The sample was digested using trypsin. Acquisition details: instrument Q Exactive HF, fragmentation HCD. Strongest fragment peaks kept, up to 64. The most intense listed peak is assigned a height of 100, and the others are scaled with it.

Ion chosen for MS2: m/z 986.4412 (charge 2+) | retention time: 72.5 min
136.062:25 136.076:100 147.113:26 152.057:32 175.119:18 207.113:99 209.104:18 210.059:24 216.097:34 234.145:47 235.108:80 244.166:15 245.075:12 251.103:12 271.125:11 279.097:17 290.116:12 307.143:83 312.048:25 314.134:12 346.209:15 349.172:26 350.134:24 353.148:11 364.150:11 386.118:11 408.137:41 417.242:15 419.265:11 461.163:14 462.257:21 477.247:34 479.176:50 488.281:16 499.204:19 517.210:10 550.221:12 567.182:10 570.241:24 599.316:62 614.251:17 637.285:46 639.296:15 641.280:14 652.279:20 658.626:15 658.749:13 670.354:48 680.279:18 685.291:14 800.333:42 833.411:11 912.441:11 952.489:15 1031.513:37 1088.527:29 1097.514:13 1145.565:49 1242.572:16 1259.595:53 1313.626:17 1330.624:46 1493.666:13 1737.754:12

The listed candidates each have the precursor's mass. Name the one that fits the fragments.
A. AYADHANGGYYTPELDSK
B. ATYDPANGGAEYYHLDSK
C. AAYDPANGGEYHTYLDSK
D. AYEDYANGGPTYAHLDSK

Final answer: D, AYEDYANGGPTYAHLDSK. Series b and y, matched ions: 7 for A, 5 for B, 4 for C and 16 for D.

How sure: 99%
Marked peaks: 147.113 is y(1) | 234.145 is y(2) | 349.172 is y(3) | 462.257 is y(4) | 599.316 is y(5) | 670.354 is y(6) | 833.411 is y(7) | 1031.513 is y(9) | 1088.527 is y(10) | 1145.565 is y(11) | 1259.595 is y(12) | 1330.624 is y(13) | 1737.754 is y(16) | 235.108 is b(2) | 364.150 is b(3) | 479.176 is b(4) | 1242.572 is y(12)-NH3 | 1313.626 is y(13)-NH3 | 461.163 is b(4)-H2O | 207.113 is a(2) | 209.104 is int(AH) | 245.075 is int(ED) | 251.103 is int(DY-CO) | 279.097 is int(DY) | 350.134 is int(DYA) | 408.137 is int(YED) | 136.076 is imm Y